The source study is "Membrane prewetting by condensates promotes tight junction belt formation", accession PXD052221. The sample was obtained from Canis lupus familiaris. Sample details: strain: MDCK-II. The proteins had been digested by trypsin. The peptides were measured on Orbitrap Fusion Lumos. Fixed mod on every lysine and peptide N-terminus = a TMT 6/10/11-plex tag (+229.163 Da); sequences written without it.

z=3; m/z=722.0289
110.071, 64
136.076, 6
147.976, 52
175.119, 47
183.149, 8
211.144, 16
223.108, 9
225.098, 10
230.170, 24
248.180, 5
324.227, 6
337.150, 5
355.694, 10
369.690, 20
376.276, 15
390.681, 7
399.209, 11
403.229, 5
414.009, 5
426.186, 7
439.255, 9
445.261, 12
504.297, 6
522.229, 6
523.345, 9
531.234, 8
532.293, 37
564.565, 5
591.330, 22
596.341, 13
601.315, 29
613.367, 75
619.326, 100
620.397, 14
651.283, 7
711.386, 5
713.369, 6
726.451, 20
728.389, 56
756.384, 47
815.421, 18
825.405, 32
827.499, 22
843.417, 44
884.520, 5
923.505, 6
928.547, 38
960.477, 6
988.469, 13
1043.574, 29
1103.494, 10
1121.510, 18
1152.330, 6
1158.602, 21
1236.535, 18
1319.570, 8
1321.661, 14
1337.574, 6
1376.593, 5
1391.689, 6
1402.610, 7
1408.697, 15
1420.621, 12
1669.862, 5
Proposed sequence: SQSSHSYDDTTLPLIDR
Match confidence: 99%
Lower-ranked matches: n/a
PTMs: only the fixed ones
Formula: C89[13C]4H147N24[15N]O34
Calculated monoisotopic mass: 2163.0647 Da
Precursor error: +0.1 ppm
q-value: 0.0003
From protein: Catenin delta 1 (CTNND1, A0A8C0MG83)
Taxon: Canis lupus
Fragment matches: y1 +R = 175.119 | y3 +ID = 403.229 | y5 +PL = 613.367 | y6 +L = 726.451 | y7 +T = 827.499 | y8 +T = 928.547 | y9 +D = 1043.574 | y10 +D = 1158.602 | y11 +Y = 1321.661 | y12 +S = 1408.697 | b2 +SQ = 445.261 | b3 +S = 532.293 | b4 +S = 619.326 | b5 +H = 756.384 | b6 +S = 843.417 | b8 +YD = 1121.510 | b9 +D = 1236.535 | b10 +T = 1337.574 | y5-NH3 = 596.341 | b4-H2O = 601.315 | b5-H2O++ = 369.690 | b6-H2O = 825.405 | b7-H2O = 988.469 | b8-H2O = 1103.494 | b10-H2O = 1319.570 | b11-H2O = 1420.621 | a3 = 504.297 | a4 = 591.330 | a5 = 728.389 | a6 = 815.421 | int(LP-CO) = 183.149 | int(LP) = 211.144 | int(SH) = 225.098 | int(LPL) = 324.227 | int(PLID) = 439.255 | imm H = 110.071 | imm Y = 136.076 | tag ion = 230.170